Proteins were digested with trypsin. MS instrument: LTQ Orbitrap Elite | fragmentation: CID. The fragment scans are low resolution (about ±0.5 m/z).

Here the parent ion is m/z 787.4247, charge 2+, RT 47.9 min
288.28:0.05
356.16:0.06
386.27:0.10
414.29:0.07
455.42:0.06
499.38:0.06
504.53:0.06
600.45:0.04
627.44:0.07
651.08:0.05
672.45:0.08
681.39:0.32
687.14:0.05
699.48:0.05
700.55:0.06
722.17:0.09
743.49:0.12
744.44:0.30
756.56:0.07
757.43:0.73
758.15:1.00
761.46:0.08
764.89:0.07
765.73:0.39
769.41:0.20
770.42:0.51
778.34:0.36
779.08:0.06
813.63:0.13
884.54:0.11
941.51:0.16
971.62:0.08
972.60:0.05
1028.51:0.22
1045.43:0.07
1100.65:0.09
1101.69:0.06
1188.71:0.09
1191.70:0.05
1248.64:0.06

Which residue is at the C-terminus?
R, that is, arginine.

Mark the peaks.
386.27: y4; 499.38: y5 +L; 627.44: y6 +Q; 756.56: y7 +E; 813.63: y8 +G; 884.54: y9 +A; 941.51: y10 +G; 1028.51: y11 +S; 1191.70: y12 +Y; 1248.64: y13 +G; 681.39: y14++ +L; 761.46: b8; 1188.71: b12; 722.17: y15-H2O++; 672.45: b7-H2O; 743.49: b8-H2O; 778.34: prec-H2O++

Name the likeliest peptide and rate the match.
LVLGYSGAGEQLGPGR, 0.99

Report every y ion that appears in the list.
y4, y5, y6, y7, y8, y9, y10, y11, y12, y13 and y14.

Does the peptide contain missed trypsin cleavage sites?
None were missed.